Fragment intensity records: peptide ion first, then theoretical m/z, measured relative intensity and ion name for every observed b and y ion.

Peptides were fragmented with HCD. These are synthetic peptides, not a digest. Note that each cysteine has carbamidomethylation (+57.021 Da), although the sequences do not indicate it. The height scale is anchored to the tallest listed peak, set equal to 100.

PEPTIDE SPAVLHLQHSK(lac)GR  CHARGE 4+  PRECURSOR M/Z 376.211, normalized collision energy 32
mz 175.119 abund 100 = y(1);
mz 185.092 abund 23 = b(2);
mz 216.632 abund 5 = y(3)++;
mz 232.140 abund 27 = y(2);
mz 256.129 abund 5 = b(3);
mz 260.148 abund 22 = y(4)++;
mz 262.140 abund 12 = y(6)+++;
mz 303.174 abund 1 = b(6)++;
mz 328.677 abund 19 = y(5)++;
mz 345.521 abund 39 = y(8)+++;
mz 355.198 abund 11 = b(4);
mz 383.216 abund 41 = y(9)+++;
mz 392.707 abund 9 = y(6)++;
mz 416.239 abund 29 = y(10)+++;
mz 432.257 abund 18 = y(3);
mz 439.918 abund 62 = y(11)+++;
mz 443.242 abund 2 = b(12)+++;
mz 449.249 abund 39 = y(7)++;
mz 468.282 abund 1 = b(5);
mz 472.269 abund 67 = y(12)+++;
mz 492.275 abund 2 = b(9)++;
mz 517.778 abund 85 = y(8)++;
mz 519.289 abund 70 = y(4);
mz 574.320 abund 67 = y(9)++;
mz 623.854 abund 25 = y(10)++;
mz 656.347 abund 31 = y(5);
mz 659.373 abund 27 = y(11)++;
mz 784.406 abund 25 = y(6);
mz 846.483 abund 1 = b(8);
mz 897.490 abund 18 = y(7);
mz 983.542 abund 1 = b(9);
mz 1034.549 abund 1 = y(8)

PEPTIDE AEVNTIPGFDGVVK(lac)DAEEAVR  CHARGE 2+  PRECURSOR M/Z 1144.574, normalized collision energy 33
mz 175.119 abund 13 = y(1);
mz 201.087 abund 11 = b(2);
mz 300.155 abund 11 = b(3);
mz 674.347 abund 21 = y(6);
mz 830.912 abund 9 = y(15)++;
mz 1244.648 abund 25 = y(11);
mz 1359.675 abund 9 = y(12);
mz 1660.818 abund 100 = y(15)

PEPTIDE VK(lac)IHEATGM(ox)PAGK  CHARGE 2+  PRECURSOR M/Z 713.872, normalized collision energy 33
mz 147.113 abund 9 = y(1);
mz 204.134 abund 39 = y(2);
mz 275.171 abund 9 = y(3);
mz 300.192 abund 100 = b(2);
mz 372.224 abund 80 = y(4);
mz 413.276 abund 23 = b(3);
mz 454.745 abund 6 = b(8)++;
mz 507.737 abund 32 = y(10)++;
mz 528.263 abund 12 = b(9)++;
mz 550.335 abund 22 = b(4);
mz 564.279 abund 15 = y(11)++;
mz 576.281 abund 9 = y(6);
mz 664.337 abund 17 = y(12)++;
mz 677.329 abund 11 = y(7);
mz 679.377 abund 23 = b(5);
mz 748.366 abund 20 = y(8);
mz 750.414 abund 13 = b(6);
mz 851.462 abund 6 = b(7);
mz 877.408 abund 28 = y(9);
mz 908.484 abund 19 = b(8);
mz 1014.467 abund 37 = y(10);
mz 1055.519 abund 46 = b(9);
mz 1127.551 abund 19 = y(11);
mz 1223.609 abund 7 = b(11);
mz 1280.630 abund 3 = b(12)

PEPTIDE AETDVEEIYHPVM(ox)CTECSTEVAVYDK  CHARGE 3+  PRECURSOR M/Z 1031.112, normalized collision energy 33
mz 147.113 abund 22 = y(1);
mz 201.087 abund 100 = b(2);
mz 262.140 abund 22 = y(2);
mz 302.135 abund 13 = b(3);
mz 417.162 abund 29 = b(4);
mz 425.203 abund 67 = y(3);
mz 524.271 abund 38 = y(4);
mz 595.309 abund 47 = y(5);
mz 694.377 abund 11 = y(6);
mz 774.315 abund 17 = b(7);
mz 924.467 abund 27 = y(8);
mz 1011.499 abund 18 = y(9);
mz 1021.437 abund 12 = y(17)++